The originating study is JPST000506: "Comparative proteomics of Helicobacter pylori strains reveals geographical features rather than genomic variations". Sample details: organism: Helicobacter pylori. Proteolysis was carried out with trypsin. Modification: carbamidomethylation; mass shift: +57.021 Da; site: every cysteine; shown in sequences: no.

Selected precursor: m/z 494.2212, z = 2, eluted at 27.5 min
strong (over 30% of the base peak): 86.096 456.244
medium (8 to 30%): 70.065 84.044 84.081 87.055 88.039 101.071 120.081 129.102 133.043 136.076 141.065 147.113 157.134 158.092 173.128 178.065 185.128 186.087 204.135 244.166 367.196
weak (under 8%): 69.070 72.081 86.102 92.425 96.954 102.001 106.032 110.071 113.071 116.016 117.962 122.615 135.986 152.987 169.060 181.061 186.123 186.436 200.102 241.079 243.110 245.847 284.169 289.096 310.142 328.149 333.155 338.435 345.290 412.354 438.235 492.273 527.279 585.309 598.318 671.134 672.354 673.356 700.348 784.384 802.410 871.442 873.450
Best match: CQNFAYGK, 99%
Chemical formula: C43H62N12O13S; Theoretical neutral mass: 986.4280 Da; Mass error: -0.2 ppm; Intensity explained: 29%; Cleavages seen: 6 of 7; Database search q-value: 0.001; Neutral mass: 986.428 Da
Fragment annotation: [(84.04, "immonium Q-17"), (84.08, "immonium K-17"), (87.06, "immonium N"), (101.07, "immonium Q"), (120.08, "immonium F"), (129.10, "y1-18"), (133.04, "a1"), (136.08, "immonium Y"), (147.11, "y1"), (186.12, "y2-18"), (204.14, "y2"), (289.10, "b2"), (367.20, "y3"), (438.24, "y4"), (585.31, "y5")]